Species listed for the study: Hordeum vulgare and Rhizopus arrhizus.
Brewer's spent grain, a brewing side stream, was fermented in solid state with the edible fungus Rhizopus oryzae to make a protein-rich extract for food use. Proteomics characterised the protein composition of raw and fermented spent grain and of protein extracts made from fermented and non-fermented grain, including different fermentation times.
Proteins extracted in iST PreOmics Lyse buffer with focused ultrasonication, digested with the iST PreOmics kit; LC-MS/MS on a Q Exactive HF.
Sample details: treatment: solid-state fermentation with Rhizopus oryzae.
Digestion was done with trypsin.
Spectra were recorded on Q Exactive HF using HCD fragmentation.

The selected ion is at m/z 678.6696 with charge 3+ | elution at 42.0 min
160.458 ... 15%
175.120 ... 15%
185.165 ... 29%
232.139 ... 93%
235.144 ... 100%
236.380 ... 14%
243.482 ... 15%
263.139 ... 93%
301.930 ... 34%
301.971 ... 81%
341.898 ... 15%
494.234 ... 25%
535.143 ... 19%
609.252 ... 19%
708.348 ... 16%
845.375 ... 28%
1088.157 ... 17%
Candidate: VYVIDTGINVDHVDFN(+0.98)GR (confidence 0.90)
Modifications: deamidation on N16
Mass error: +0.8 ppm
Explained intensity: 59%
Cleavages seen: 6 of 17
Protein: Serine protease (G6F51_007963, A0A9P6Y836)
Position in protein: 172-189
Order not fixed by the main ion series: V1-Y2, V3-D11, H12-V13, F15-N16
Marked peaks: 175.120: y_1+ | 232.139: y_2+ | 494.234: y_4+ | 609.252: y_5+ | 845.375: y_7+ | 263.139: b_2+ | 235.144: a_2+